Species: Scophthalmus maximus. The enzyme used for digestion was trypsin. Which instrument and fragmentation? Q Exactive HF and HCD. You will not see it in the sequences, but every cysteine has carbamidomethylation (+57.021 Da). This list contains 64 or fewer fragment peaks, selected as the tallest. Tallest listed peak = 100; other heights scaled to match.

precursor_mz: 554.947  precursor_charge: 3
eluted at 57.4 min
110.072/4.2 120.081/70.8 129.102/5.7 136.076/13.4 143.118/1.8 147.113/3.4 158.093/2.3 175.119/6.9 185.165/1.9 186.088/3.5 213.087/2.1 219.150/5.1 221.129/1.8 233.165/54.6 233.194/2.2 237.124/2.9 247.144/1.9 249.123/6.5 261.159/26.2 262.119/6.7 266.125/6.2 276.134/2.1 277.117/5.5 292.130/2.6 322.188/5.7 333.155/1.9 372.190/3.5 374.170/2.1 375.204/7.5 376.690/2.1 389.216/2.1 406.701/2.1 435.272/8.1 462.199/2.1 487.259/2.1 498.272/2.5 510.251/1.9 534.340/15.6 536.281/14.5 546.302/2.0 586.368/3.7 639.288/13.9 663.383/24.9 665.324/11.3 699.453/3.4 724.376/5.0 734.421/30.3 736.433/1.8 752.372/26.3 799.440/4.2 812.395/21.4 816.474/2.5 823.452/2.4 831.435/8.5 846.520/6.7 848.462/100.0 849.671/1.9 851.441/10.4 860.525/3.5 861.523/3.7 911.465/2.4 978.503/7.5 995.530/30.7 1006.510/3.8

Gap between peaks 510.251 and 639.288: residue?
A gap of 129.037 fits glutamate (E), residue mass 129.043.

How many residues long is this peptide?
Residues: 14.

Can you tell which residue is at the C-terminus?
K (lysine).

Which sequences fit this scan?
GAHPFELVFEFQNK (almost certain)

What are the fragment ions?
immonium H 110.072, immonium F 120.081, y1-H2O 129.102, y1 147.113, y2 261.159, b3 266.125, y3-NH3 372.190, internal PFE 374.170, b7²⁺ 376.690, y3 389.216, y6²⁺ 406.701, internal PFEL 487.259, b5 510.251, y4 536.281, b6 639.288, y5 665.324, a7 724.376, b7 752.372, y6 812.395, a8 823.452, b8 851.441, y7 911.465

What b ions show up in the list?
b3, b5, b6, b7 and b8.

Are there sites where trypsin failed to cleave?
The peptide contains none.